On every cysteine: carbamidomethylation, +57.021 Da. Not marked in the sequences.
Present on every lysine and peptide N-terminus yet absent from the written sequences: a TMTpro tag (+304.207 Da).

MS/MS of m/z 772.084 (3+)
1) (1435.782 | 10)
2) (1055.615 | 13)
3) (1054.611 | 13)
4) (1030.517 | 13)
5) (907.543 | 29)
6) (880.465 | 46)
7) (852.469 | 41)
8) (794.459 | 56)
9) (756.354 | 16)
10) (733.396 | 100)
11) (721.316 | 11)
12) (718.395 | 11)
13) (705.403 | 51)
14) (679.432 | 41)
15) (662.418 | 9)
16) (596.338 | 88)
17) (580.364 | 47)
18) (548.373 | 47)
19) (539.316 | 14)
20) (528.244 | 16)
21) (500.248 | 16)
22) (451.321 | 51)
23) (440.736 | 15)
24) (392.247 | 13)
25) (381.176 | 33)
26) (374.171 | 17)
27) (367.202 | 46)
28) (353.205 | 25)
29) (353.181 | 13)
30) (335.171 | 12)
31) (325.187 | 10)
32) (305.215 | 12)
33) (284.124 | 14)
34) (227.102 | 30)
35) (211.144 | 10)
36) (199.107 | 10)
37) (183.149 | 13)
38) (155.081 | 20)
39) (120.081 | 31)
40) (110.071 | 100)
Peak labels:
451.32,y1 +K
580.36,y2 +E
679.43,y3 +V
794.46,y4 +D
907.54,y5 +L
1054.61,y6 +F
392.25,b1 +S
539.32,b2 +F
596.34,b3 +G
733.40,b4 +H
367.20,b4++
880.47,b5 +F
440.74,b5++
705.40,a4
852.47,a5
155.08,internal PG
199.11,internal PE-CO
227.10,internal PE
284.12,internal GPE
374.17,internal PEF
381.18,internal PGPE
528.24,internal PGPEF
110.07,imm. H
120.08,imm. F
305.22,intact tag
1055.62,y6 iso1
What it could be:
1) SFGHFPGPEFLDVEK - very high, 99%
Molecular formula: C97[13C]14H162N20[15N]4O29
Bonds covered: 11 of 14
Protein's organism: Homo sapiens
Neutral mass: 2313.230 Da

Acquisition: The biological source of the sample is Homo sapiens. Sample conditions: material: cells. Proteins were digested with trypsin. The fragmentation method was HCD.